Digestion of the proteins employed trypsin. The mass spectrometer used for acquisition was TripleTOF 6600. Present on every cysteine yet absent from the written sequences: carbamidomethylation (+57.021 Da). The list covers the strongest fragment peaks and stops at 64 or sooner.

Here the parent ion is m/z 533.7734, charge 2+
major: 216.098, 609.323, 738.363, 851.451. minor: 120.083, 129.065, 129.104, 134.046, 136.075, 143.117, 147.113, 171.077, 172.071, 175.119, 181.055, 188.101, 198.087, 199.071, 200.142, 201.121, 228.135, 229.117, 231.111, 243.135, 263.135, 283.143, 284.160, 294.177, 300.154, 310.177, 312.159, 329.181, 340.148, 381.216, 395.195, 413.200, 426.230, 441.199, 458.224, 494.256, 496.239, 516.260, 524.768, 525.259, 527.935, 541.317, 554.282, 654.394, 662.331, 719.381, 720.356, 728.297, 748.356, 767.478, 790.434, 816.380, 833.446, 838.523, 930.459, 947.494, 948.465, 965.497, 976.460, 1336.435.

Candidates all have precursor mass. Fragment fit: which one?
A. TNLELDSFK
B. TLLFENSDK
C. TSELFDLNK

A, TNLELDSFK.

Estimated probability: 99%
Annotated peaks:
120.08: Imm-F
129.10: y1-H2O
147.11: y1
188.10: a2
198.09: b2-H2O
199.07: b2-NH3
201.12: internal-LD-CO
216.10: b2
228.14: internal-NL
229.12: internal-LD
243.14: internal-LE
294.18: y2
312.16: b3-NH3
329.18: b3
381.22: y3
426.23: y7^2
441.20: b4-NH3
458.22: b4
496.24: y4
524.77: precursor-H2O^2
525.26: precursor-NH3^2
554.28: b5-NH3
609.32: y5
720.36: y6-H2O
738.36: y6
833.45: y7-H2O
851.45: y7
947.49: y8-H2O
948.47: y8-NH3
965.50: y8